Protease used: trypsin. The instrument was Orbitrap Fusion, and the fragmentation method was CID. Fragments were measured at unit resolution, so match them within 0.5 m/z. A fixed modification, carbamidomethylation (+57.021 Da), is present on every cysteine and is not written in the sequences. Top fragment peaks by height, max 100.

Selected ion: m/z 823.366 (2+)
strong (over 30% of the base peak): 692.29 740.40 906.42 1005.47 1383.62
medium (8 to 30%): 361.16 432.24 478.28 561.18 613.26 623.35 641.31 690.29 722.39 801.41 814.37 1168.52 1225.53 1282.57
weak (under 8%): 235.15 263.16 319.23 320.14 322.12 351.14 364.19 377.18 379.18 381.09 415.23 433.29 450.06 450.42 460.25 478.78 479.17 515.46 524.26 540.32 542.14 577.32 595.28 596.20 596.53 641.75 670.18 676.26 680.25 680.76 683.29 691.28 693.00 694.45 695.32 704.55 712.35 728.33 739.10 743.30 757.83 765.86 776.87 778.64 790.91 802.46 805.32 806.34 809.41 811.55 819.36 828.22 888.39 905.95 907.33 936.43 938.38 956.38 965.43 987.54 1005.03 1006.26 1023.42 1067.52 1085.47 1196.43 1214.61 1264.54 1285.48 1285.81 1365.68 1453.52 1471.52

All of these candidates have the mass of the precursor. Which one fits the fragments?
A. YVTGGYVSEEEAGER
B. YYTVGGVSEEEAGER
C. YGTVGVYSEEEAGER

A fits best. Matched b and y ion counts: 24 for A, 14 for B and 18 for C.

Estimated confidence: 0.99
Identified fragments: 235.15 = a2; 263.16 = b2; 361.16 = y3; 364.19 = b3; 432.24 = y4; 433.29 = y4 isotope; 460.25 = b5-H2O; 478.28 = b5; 561.18 = y5; 613.26 = a6 or y11++; 623.35 = b6-H2O; 641.31 = b6; 683.29 = y13-H2O++; 690.29 = y6; 691.28 = y6 isotope; 692.29 = y13++; 712.35 = a7; 722.39 = b7-H2O; 740.40 = b7; 801.41 = y7-H2O; 802.46 = y7-H2O isotope; 809.41 = b8-H2O; 814.37 = precursor-H2O++; 888.39 = y8-H2O; 906.42 = y8; 907.33 = y8 isotope; 938.38 = b9-H2O; 956.38 = b9; 1005.47 = y9; 1085.47 = b10; 1168.52 = y10; 1196.43 = b11-H2O; 1214.61 = b11; 1225.53 = y11; 1282.57 = y12; 1285.48 = b12; 1383.62 = y13; 1471.52 = b14